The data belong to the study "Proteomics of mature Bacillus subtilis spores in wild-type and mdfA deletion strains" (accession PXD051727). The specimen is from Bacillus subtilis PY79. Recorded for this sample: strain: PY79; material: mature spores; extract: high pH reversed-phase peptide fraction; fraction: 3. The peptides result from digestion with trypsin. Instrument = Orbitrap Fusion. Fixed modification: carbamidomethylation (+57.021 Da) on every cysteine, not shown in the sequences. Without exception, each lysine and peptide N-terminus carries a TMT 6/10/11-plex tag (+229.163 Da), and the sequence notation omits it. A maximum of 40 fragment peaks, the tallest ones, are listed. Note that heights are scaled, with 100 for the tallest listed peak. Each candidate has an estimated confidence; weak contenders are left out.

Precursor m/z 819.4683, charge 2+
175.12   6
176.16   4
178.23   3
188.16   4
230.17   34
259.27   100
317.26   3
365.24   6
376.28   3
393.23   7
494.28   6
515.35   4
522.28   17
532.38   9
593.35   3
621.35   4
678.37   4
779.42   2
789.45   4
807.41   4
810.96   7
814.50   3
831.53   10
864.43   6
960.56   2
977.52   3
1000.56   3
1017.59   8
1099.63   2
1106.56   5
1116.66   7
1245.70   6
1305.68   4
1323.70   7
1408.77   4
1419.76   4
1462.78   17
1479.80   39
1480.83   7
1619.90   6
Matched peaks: y1 = 175.12, y2 = 532.38, y5 = 831.53, y6 = 960.56, y7 = 1017.59, y8 = 1116.66, y9 = 1245.70, b1 = 393.23, b2 = 522.28, b3 = 621.35, b4 = 678.37, b5 = 807.41, b6 = 864.43, b7 = 977.52, b8 = 1106.56, y2-NH3 = 515.35, y5-NH3 = 814.50, y7-NH3 = 1000.56, y8-NH3 = 1099.63, a1 = 365.24, a2 = 494.28, a3 = 593.35, a5 = 779.42, parent-NH3²⁺ = 810.96, intact tag = 230.17
Best hit: YEVGEGIEKR
Certainty: 0.99
Runners-up: n/a
Chemical formula: C67[13C]8H122N16[15N]2O22 | Backbone bonds with an ion: 9 of 9 | From protein: Elongation factor Ts (tsf, P80700) | Protein positions: 270-279 | Protein's organism: Bacillus subtilis | Residues whose order the peaks leave open: none